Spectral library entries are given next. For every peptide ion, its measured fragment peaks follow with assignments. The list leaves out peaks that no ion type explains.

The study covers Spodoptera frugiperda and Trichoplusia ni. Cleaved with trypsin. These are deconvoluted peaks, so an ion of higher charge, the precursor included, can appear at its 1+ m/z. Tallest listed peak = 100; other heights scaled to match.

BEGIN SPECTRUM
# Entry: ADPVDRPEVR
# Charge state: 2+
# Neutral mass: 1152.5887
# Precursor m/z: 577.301
mz                  Relative intensity  annotation
112.087             2                   immonium R-NH3
158.092             3                   y1-NH3
159.076             3                   a2
169.134             10                  internal PV-CO
175.119             19                  y1
187.071             2                   b2
197.128             4                   internal PV
274.187             32                  y2
312.155             2                   internal DPV
383.204             2                   internal RPE
468.257             3                   internal PVDR
500.283             6                   y4
639.357             4                   y5-NH3
656.383             24                  y5
694.351             17                  internal PVDRPE
754.384             8                   y6-NH3
853.450             4                   y7-NH3
880.417             4                   b8
950.507             12                  y8-NH3
967.532             100                 y8
1153.602            14                  p
END SPECTRUM
Estimated confidence: almost certain

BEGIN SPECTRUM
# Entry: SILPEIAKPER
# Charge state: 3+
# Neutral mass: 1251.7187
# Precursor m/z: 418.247
mz                  Relative intensity  annotation
158.092             21                  y1-NH3
173.129             100                 a2
175.119             98                  y1
201.124             32                  b2
340.186             15                  internal LPE
401.214             18                  y3
529.310             12                  y4
600.346             33                  y5
713.430             36                  y6
842.473             28                  y7
939.527             38                  y8
END SPECTRUM
Estimated confidence: almost certain